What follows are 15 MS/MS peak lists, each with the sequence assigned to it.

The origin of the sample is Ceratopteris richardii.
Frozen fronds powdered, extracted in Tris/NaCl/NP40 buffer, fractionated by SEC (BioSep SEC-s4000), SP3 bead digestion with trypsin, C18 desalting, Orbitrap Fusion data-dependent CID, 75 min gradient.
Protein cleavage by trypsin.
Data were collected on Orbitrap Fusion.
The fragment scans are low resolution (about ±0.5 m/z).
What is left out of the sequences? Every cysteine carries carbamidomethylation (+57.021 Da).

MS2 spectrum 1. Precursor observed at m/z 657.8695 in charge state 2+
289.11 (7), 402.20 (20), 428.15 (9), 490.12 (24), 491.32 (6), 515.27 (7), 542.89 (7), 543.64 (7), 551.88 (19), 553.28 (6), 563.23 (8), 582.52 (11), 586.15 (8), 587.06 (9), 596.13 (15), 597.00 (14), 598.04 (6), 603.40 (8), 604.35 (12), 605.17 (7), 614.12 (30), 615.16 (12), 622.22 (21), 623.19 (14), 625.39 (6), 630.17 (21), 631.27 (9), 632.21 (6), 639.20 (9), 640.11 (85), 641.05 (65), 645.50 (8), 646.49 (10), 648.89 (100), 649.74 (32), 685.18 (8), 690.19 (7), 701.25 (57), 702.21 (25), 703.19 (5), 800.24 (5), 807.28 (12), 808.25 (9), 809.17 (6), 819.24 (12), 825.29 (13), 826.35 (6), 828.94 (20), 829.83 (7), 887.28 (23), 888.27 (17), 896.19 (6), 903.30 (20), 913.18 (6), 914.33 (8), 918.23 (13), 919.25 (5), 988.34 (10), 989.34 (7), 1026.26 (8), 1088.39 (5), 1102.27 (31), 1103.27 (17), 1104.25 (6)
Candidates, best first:
- LLAVVESIPDMK, almost certain, 99%
Assignments:
490.12 → y4
586.15 → y5-17
625.39 → b6
648.89 → parent-18(2+)
690.19 → y6
807.28 → b8-18
819.24 → y7
825.29 → b8
826.35 → b8 13C
918.23 → y8
919.25 → y8 13C
1088.39 → y10

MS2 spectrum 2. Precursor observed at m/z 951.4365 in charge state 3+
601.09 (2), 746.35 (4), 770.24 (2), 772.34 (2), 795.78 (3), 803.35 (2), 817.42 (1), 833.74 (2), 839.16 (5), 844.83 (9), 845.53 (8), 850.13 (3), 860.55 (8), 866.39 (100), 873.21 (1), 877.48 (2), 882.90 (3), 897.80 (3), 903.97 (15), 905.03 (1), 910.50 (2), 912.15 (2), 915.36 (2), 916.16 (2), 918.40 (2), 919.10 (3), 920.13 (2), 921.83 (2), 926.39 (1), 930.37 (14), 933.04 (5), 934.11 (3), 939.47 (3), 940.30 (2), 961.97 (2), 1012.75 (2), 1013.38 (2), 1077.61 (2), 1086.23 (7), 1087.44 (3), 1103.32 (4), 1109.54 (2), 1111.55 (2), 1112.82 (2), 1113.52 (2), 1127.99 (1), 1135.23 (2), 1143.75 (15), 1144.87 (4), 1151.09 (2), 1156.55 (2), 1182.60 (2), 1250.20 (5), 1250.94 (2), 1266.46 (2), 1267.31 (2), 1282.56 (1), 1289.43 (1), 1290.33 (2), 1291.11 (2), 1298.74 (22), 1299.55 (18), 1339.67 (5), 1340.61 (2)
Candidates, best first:
- (+42.01)-TLPNVDFTSHFGAYTEM(+15.99)QHQLSDR, highly likely, 90%
Assignments:
850.13 → y14(2+)
860.55 → y22-17(3+) or y22-18(3+)
866.39 → y22(3+)
903.97 → y23(3+)
918.40 → y15(2+)
930.37 → b8
1086.23 → y18(2+)
1143.75 → y19(2+)
1250.20 → y21(2+)
1298.74 → y22(2+)
1339.67 → b23(2+)

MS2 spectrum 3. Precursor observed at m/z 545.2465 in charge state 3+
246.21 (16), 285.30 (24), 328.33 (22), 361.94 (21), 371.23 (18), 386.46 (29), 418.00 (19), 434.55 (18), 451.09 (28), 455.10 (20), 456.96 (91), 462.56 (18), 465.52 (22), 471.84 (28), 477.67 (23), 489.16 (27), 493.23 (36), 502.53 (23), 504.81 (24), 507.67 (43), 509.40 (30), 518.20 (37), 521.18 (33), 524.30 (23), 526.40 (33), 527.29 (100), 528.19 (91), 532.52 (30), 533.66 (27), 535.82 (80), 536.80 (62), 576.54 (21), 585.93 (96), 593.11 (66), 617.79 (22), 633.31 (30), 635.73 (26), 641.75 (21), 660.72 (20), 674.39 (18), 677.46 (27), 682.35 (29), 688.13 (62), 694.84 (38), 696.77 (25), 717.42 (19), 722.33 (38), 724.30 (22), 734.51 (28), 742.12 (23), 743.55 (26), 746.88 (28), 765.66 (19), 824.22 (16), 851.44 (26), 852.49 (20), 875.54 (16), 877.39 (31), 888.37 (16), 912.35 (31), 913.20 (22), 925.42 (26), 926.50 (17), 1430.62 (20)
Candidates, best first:
- FHNPGETEEEFAAR, almost certain, 99%
Assignments:
246.21 → y2
285.30 → b2
361.94 → y6(2+)
371.23 → a3
456.96 → b8(2+)
521.18 → b9(2+)
585.93 → b10(2+)
593.11 → y5
682.35 → b6
694.84 → b12(2+)
722.33 → y6
851.44 → y7
912.35 → b8
913.20 → b8 13C

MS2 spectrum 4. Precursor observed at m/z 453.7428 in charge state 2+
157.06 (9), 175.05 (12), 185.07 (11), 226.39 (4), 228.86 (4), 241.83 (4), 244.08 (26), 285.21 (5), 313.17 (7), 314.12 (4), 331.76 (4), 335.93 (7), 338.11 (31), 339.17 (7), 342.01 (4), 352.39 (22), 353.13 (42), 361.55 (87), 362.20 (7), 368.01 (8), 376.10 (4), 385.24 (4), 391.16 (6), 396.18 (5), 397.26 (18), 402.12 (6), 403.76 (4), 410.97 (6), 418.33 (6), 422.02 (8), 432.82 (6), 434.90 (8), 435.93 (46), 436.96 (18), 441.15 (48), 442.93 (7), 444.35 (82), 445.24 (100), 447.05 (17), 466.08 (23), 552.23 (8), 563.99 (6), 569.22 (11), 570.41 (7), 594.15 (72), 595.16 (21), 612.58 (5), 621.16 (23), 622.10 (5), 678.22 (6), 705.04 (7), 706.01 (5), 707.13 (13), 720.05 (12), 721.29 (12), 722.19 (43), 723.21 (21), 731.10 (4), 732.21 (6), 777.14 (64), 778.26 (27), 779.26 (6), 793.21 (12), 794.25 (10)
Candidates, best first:
- LAQQQYR, almost certain, 99%
Assignments:
157.06 → a2 or y1-18
175.05 → y1
185.07 → b2
313.17 → b3
338.11 → y2
361.55 → y5(2+)
397.26 → y6(2+)
441.15 → b4
444.35 → parent-18(2+)
466.08 → y3
552.23 → b5-17
569.22 → b5
594.15 → y4
595.16 → y4 13C
722.19 → y5
723.21 → y5 13C
732.21 → b6
793.21 → y6

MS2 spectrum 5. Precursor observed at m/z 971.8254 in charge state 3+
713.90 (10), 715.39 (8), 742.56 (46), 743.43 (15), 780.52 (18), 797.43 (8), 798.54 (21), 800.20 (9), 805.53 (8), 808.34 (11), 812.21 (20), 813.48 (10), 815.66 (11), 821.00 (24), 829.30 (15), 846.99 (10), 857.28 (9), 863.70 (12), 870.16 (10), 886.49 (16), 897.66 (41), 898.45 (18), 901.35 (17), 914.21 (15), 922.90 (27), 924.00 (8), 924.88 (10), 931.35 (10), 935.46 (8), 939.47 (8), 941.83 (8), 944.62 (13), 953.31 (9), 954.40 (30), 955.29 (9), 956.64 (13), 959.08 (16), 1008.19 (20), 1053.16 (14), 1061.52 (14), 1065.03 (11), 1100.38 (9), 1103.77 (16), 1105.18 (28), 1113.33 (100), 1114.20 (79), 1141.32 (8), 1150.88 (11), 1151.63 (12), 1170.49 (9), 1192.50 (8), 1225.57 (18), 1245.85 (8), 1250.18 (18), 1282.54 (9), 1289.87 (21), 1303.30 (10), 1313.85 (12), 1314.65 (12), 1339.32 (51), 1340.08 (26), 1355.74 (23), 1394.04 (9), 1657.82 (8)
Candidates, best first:
- HVVESGVTFLDTSDIYGPHTNEVLVGK, highly likely, 90%
Assignments:
713.90 → y13(2+)
922.90 → y17(2+)
939.47 → b9-17
956.64 → b9
1053.16 → y19(2+)
1103.77 → y20(2+)
1225.57 → y23(2+)
1289.87 → y24(2+)
1313.85 → y12
1314.65 → y12 13C
1339.32 → y25(2+)
1355.74 → b25(2+)

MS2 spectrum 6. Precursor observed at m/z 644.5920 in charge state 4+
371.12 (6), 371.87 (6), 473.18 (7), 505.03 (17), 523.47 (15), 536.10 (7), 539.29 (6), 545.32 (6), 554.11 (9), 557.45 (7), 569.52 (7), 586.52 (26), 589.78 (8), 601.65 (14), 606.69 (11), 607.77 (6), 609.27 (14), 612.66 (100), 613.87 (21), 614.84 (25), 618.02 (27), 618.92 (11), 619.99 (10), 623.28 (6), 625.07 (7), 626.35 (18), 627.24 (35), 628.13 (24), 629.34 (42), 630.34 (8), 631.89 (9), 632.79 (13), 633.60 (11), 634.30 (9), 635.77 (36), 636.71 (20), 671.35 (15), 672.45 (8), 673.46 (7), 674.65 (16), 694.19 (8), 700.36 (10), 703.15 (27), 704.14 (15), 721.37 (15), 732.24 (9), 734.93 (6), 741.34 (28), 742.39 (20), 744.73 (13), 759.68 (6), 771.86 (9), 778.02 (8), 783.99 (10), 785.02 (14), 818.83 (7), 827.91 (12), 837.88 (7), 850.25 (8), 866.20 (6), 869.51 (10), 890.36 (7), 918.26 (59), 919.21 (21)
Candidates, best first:
- HFQTNIPGIYGIGDVIPGPMLAHK, highly likely, 90%
Assignments:
505.03 → b9(2+)
586.52 → b10(2+)
612.66 → y18(3+)
614.84 → b11(2+)
618.02 → y12(2+)
671.35 → b12(2+)
674.65 → y13(2+)
703.15 → y14(2+)
741.34 → b6
869.51 → y17(2+)
918.26 → y18(2+)

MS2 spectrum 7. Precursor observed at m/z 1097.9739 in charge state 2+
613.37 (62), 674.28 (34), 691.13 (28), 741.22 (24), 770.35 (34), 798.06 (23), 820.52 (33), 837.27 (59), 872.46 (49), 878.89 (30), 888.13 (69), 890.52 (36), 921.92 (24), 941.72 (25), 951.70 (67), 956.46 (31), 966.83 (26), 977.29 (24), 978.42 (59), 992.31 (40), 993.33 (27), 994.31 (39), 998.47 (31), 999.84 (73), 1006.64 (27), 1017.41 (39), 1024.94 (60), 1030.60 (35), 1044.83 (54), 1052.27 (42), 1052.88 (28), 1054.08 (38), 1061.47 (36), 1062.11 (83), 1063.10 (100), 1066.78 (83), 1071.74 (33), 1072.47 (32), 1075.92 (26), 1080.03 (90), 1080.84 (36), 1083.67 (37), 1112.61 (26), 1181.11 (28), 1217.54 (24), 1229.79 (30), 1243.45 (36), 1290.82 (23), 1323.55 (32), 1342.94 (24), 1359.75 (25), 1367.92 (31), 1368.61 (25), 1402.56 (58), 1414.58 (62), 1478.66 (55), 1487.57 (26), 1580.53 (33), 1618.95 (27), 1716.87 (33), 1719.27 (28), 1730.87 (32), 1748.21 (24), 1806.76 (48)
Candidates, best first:
- FM(+15.99)LADNEDGENAMQYFGVK, highly likely, 90%
Assignments:
613.37 → y5
691.13 → b6-17
741.22 → y6
837.27 → b7
872.46 → y7
1243.45 → y11
1323.55 → b12
1487.57 → y13
1716.87 → y15

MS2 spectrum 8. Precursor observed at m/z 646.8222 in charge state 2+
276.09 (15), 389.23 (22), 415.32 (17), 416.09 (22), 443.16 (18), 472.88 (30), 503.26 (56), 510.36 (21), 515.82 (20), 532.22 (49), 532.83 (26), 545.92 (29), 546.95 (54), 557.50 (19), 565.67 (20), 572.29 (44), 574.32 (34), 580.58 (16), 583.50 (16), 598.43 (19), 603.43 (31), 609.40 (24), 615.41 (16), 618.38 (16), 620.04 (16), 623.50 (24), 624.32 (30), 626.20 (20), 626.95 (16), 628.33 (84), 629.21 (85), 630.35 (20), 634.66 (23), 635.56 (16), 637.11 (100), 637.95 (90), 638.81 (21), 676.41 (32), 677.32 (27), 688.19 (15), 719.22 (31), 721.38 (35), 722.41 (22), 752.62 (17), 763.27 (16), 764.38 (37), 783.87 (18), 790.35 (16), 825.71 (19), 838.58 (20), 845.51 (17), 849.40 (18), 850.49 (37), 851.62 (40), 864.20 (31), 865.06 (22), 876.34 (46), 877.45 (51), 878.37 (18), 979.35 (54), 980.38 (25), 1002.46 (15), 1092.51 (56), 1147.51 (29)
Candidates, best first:
- AEIEEFANLEK, almost certain, 99%
Assignments:
276.09 → y2
389.23 → y3
443.16 → b4
503.26 → y4
546.95 → y9(2+)
572.29 → b5
574.32 → y5
719.22 → b6
721.38 → y6
790.35 → b7
850.49 → y7
979.35 → y8
980.38 → y8 13C
1092.51 → y9

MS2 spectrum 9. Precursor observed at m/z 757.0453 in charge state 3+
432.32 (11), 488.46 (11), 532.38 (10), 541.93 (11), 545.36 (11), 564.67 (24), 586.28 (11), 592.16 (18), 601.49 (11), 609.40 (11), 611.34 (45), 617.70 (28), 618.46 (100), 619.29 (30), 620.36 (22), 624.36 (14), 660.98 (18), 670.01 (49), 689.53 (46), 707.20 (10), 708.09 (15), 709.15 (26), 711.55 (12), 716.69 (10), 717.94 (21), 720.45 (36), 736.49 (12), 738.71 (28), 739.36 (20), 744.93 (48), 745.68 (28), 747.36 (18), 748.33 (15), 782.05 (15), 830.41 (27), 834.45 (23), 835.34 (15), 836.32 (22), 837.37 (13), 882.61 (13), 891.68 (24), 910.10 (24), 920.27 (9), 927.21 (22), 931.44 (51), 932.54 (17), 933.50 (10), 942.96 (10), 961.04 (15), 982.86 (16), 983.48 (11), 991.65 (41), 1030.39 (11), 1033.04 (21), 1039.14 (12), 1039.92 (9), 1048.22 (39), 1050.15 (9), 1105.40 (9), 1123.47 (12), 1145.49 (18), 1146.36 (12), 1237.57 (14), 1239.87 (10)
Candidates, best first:
- AVCVVHNETATGVTNDLAELR, almost certain, 99%
Assignments:
488.46 → y4
601.49 → y5
611.34 → b12-18(2+)
670.01 → b13(2+)
720.45 → b14(2+)
830.41 → y7
891.68 → b17(2+)
927.21 → b18(2+)
931.44 → y8
932.54 → y8 13C
991.65 → b19(2+)
1030.39 → y9
1048.22 → b20(2+)
1050.15 → y19(2+)

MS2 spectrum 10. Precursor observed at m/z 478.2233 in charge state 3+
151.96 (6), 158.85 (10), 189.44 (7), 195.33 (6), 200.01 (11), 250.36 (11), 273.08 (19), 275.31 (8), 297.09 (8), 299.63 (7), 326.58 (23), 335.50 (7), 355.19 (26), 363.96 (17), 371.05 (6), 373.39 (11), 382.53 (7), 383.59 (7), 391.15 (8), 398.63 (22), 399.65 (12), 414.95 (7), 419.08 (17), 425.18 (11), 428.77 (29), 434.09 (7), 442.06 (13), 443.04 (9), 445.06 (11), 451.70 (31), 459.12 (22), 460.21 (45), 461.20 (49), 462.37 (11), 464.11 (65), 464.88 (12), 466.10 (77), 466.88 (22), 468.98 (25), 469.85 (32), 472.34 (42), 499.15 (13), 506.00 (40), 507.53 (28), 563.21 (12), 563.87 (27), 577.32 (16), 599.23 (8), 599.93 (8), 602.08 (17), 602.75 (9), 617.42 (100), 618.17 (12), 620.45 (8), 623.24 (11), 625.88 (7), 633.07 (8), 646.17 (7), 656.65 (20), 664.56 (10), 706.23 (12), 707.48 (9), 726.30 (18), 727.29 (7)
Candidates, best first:
- KAPAETEEASEDR, almost certain, 99%
Assignments:
200.01 → b2
273.08 → y2-17
297.09 → b3
299.63 → b6(2+)
419.08 → y3
428.77 → b8(2+)
464.11 → b9(2+)
472.34 → parent-18(3+)
506.00 → y4
577.32 → y5
617.42 → y11(2+)
706.23 → y6

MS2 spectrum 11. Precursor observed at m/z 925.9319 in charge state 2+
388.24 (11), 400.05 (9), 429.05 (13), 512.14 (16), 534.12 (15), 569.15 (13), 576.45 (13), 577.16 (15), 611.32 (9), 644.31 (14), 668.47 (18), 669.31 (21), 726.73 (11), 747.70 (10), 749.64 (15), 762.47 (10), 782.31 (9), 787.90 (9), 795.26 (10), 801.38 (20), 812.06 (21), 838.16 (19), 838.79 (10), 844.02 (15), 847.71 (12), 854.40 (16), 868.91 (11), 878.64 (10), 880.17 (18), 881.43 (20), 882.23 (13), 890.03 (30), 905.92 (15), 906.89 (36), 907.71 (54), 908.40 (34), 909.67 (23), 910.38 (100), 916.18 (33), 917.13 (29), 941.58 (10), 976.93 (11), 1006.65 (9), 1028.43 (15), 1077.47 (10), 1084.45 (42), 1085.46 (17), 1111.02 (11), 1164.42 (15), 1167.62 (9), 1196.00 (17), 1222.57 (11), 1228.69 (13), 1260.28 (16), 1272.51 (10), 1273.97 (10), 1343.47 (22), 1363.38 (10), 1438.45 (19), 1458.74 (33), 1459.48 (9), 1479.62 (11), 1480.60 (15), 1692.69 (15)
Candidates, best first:
- SAAYDASTGTWEVHLDK, almost certain, 99%
Assignments:
512.14 → y4
611.32 → y5
908.40 → y7-18
1084.45 → y9
1085.46 → y9 13C
1272.51 → y11
1343.47 → y12
1458.74 → y13
1692.69 → y15

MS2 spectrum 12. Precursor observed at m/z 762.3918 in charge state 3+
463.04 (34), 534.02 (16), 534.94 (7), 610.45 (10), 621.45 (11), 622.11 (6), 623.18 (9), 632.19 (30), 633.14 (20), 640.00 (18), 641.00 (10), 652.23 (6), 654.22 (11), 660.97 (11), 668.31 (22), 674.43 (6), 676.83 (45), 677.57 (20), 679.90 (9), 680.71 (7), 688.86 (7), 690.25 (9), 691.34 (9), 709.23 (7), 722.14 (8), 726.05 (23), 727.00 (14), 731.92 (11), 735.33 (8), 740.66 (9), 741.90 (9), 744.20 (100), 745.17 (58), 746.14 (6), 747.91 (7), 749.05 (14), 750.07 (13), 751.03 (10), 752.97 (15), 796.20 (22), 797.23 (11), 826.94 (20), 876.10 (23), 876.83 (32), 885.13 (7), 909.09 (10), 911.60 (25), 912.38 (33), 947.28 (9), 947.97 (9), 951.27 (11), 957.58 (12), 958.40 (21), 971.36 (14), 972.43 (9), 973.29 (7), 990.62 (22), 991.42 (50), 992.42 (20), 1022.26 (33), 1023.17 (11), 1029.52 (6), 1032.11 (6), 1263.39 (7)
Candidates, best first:
- EVAAPNGQAIAPGSILYVAACGR, highly likely, 90%
Assignments:
463.04 → y4
534.02 → y5
534.94 → y5 13C
622.11 → b7-17
623.18 → b14-18(2+) or y12-18(2+)
632.19 → y12(2+) or b14(2+)
633.14 → y6
679.90 → b15-18(2+)
688.86 → b15(2+)
796.20 → y7
797.23 → y7 13C
826.94 → b17(2+)
876.83 → b18(2+)
912.38 → b19(2+)
947.28 → b20(2+)
951.27 → b10
1022.26 → b11 or y9

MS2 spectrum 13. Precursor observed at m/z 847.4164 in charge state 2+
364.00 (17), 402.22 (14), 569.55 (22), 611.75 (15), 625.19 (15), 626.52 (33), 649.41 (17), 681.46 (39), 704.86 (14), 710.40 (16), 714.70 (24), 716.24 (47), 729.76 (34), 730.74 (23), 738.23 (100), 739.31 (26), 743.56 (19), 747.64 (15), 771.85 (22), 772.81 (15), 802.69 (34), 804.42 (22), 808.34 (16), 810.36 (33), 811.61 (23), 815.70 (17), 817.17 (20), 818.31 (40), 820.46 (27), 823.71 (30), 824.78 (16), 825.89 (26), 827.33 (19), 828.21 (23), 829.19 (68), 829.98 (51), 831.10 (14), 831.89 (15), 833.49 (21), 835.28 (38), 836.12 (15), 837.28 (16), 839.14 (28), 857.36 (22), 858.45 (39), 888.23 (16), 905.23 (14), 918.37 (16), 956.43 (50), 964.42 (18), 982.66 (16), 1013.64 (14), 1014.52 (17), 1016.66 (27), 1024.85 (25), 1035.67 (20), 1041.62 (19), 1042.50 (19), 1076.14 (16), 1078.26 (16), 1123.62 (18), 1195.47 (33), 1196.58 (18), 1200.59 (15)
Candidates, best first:
- VGDQVCALLGGGGYAEK, highly likely, 90%
Assignments:
681.46 → y7
738.23 → y8
739.31 → y8 13C
956.43 → b9
964.42 → y10
1013.64 → b10
1035.67 → y11
1195.47 → y12
1196.58 → y12 13C

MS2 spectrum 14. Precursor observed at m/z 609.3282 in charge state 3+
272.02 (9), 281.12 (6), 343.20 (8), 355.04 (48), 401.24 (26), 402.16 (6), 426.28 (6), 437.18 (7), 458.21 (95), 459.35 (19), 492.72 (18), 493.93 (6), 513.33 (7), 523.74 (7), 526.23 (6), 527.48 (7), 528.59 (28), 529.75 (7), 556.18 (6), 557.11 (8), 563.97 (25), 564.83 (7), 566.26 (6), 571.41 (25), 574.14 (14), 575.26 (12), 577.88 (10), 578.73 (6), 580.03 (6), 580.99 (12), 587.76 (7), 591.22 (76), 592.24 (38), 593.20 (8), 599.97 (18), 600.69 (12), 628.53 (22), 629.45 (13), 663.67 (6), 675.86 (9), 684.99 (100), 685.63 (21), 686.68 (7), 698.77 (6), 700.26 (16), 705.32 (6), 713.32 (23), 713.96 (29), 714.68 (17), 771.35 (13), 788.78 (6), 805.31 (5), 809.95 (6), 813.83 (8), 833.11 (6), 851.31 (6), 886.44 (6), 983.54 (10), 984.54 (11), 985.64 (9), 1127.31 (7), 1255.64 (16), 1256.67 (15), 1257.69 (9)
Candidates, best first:
- FPLEVVEAVAAEIGPER, highly likely, 90%
Assignments:
343.20 → b6(2+)
401.24 → y3
402.16 → y3 13C
458.21 → y4
459.35 → y4 13C
492.72 → b9(2+)
528.59 → b10(2+)
563.97 → b11(2+)
571.41 → y5 or y11(2+)
628.53 → b12(2+)
675.86 → b13-18(2+)
684.99 → b13(2+)
700.26 → y6
713.32 → b14(2+)
771.35 → y7
984.54 → b9
1255.64 → b12
1256.67 → b12 13C

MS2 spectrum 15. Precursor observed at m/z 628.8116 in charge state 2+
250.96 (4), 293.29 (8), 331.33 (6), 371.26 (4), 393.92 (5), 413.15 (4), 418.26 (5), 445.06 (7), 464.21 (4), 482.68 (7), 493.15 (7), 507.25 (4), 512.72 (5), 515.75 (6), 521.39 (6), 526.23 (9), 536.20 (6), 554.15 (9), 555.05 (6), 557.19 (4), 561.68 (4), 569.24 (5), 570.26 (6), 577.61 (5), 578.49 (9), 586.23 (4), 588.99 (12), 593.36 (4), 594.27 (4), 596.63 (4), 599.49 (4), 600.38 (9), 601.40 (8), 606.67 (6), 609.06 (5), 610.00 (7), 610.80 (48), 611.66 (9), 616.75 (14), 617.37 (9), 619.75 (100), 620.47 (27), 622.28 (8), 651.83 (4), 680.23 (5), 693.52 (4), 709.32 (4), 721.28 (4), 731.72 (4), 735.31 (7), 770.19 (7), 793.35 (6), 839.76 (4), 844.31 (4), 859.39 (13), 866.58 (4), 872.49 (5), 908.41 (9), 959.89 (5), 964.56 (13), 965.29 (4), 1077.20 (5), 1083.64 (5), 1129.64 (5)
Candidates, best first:
- YETQGTPLYGK, highly likely, 85%
Assignments:
293.29 → b2
619.75 → parent-18(2+)
680.23 → b6
735.31 → y7
872.49 → b8-18
964.56 → y9